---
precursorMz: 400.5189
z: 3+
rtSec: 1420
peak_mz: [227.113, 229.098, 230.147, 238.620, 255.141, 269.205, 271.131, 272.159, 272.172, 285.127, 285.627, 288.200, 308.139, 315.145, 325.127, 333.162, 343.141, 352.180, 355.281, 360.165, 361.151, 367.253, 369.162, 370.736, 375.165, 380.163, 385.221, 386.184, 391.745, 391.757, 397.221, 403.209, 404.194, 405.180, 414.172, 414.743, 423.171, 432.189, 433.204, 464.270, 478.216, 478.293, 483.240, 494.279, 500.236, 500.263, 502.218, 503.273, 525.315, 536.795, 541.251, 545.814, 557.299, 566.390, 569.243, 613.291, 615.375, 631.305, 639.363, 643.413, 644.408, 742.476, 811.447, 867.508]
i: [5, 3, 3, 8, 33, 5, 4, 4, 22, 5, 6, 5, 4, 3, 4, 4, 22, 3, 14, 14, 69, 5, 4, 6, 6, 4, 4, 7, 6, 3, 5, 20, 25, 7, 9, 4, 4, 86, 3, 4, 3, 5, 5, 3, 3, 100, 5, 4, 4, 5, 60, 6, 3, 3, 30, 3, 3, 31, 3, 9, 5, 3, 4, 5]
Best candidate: QS(-h2o)YAHMPMPR
Assignment confidence: probable
Other contenders: n/a
Precursor mass error: -2.2 ppm
Explained intensity: 70%
Backbone bonds with an ion: 6 of 9
Protein: Zn-dependent protease TldD (CCNA_03522, A0A0H3CDI5)
Organism: Caulobacter vibrioides
Ions assigned: int(MP) at 229.10, y2-NH3 at 255.14, y2 at 272.17, b5++ at 285.13, b3-H2O at 343.14, b3 at 361.15, y3-NH3 at 386.18, y3 at 403.21, a4 at 404.19, b4-H2O at 414.17, b4 at 432.19, y4-NH3 at 483.24, y4 at 500.26, a5 at 541.25, b5 at 569.24, y5 at 631.31

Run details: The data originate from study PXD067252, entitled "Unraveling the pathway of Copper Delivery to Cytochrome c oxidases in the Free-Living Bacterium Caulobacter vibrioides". Species of origin: Caulobacter vibrioides NA1000. Recorded for this sample: strain: NA1000; material: whole cells. The sample was digested using trypsin. Instrument of acquisition: timsTOF Pro.